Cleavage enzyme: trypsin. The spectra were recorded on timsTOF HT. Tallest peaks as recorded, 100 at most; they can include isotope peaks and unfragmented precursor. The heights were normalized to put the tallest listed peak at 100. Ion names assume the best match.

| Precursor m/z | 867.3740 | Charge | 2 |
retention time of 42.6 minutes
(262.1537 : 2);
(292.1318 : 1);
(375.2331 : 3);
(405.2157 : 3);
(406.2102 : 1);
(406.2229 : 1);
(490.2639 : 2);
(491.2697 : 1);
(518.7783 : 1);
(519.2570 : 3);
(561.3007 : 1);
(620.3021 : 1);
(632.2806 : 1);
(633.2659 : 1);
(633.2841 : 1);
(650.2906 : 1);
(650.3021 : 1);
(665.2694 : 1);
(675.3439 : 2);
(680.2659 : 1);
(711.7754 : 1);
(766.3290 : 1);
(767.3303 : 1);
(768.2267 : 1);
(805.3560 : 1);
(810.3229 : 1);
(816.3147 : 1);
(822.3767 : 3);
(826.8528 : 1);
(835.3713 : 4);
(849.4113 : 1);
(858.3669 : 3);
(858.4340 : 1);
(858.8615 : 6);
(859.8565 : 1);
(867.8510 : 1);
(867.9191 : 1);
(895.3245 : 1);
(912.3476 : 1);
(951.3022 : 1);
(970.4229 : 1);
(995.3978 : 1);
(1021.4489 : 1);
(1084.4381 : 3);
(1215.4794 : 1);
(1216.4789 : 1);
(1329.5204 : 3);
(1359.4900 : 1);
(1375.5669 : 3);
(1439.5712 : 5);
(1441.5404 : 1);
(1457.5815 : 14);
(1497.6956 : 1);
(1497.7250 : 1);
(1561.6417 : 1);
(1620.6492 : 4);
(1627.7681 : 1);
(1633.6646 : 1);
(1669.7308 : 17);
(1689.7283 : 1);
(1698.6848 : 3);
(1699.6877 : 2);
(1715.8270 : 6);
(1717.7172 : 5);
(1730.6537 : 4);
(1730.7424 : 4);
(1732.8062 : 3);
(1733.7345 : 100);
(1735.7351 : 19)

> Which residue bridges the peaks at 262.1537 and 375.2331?
The separation is 113.0794, consistent with leucine or isoleucine (L/I) at residue mass 113.0841.

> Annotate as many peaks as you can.
y2: 262.1537
y3: 375.2331
b3: 405.2157
b3 isotope: 406.2229
y4: 490.2639
b4: 519.2570
y5: 561.3007
b5-H2O: 632.2806
b5-NH3: 633.2659
b5-H2O isotope: 633.2841
b5: 650.3021
y11++: 665.2694
y6: 675.3439
y7-NH3: 805.3560
y7: 822.3767
precursor-CH4SO++: 835.3713
precursor-H2O++: 858.3669
precursor-NH3++: 858.8615
b7-NH3: 895.3245
b7: 912.3476
b8-CH4SO: 995.3978
y9: 1084.4381
y10: 1215.4794
y10 isotope: 1216.4789
y11: 1329.5204
b11: 1359.4900
y12-H2O: 1439.5712
y12: 1457.5815
y13: 1620.6492
precursor: 1733.7345

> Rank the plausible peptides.
LYQNMDM[+15.9949]M[+15.9949]NADISR
Probability correct: 98%
Next best: -

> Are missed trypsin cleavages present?
None present.